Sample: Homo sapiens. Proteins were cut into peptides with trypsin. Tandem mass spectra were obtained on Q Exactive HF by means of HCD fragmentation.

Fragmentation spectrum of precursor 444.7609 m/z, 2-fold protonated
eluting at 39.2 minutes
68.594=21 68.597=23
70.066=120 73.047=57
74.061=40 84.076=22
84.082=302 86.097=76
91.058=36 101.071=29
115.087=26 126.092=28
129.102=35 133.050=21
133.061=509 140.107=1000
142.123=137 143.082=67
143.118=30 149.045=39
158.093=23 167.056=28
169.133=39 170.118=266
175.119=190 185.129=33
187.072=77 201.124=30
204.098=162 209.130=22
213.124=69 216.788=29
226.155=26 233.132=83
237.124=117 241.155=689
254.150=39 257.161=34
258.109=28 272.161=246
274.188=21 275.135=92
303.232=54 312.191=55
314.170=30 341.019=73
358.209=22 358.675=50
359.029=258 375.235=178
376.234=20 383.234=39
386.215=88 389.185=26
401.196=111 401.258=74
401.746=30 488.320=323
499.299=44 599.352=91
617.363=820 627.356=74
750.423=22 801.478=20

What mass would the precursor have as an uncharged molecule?
The m/z less the proton mass (1.00728), all multiplied by 2, is 887.507 Da.

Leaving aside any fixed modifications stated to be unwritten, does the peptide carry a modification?
Yes. Present: propionylation on K2.

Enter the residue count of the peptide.
7 residues.

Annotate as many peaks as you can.
| m/z | ion |
|---|---|
| 175.119 | y(1) |
| 274.188 | y(2) |
| 375.235 | y(3) |
| 488.320 | y(4) |
| 617.363 | y(5) |
| 801.478 | y(6) |
| 272.161 | b(2) |
| 158.093 | y(1)-NH3 |
| 257.161 | y(2)-NH3 |
| 358.209 | y(3)-NH3 |
| 599.352 | y(5)-H2O |
| 254.150 | b(2)-H2O |
| 74.061 | T immonium |
| 86.097 | L/I immonium |

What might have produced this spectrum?
SK[+56.0262]EITVR
Certainty: fairly confident
Next best: none close